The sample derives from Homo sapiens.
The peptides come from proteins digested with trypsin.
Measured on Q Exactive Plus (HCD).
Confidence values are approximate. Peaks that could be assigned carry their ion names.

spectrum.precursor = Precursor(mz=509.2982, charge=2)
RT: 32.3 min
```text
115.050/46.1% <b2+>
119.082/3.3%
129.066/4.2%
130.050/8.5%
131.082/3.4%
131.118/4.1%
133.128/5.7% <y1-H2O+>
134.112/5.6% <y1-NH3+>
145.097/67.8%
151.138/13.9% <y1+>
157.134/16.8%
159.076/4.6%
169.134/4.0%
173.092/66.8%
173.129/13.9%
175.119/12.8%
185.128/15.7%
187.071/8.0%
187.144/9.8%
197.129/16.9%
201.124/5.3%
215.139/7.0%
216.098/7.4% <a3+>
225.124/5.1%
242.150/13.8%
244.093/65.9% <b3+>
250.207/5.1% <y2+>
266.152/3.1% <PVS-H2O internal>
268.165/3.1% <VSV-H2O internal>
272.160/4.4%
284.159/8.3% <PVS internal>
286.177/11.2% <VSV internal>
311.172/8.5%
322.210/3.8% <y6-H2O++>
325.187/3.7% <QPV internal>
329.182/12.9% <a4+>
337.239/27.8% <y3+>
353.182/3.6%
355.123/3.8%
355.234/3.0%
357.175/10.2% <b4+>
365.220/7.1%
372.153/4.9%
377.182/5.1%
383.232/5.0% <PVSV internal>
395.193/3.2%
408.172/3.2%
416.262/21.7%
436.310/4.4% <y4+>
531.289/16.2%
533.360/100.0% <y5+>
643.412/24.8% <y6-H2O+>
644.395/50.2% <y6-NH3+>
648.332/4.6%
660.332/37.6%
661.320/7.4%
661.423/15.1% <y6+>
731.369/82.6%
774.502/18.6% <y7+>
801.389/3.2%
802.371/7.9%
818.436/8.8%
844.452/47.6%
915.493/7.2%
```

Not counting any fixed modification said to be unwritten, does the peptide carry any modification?
Yes, specifically a SILAC label on K10.

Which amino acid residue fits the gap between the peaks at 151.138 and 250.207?
The residue matching the gap of 99.069 is valine (V), residue mass 99.068.

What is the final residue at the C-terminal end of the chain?
It is lysine (K).

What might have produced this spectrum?
GGEIQPVSVK(+4)
Estimated probability: 0.99
Runners-up: n/a

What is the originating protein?
10 kDa heat shock protein, mitochondrial (HSPE1, P61604), residues 57 to 66.

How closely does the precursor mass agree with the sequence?
The mass error is +1.4 ppm, as the calculated m/z is 509.2975.

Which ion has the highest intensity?
The peak at m/z 533.360 is the ion y5+, which here means the last 5 residues (PVSVK), charge 1+.

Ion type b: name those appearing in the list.
b2, b3 and b4.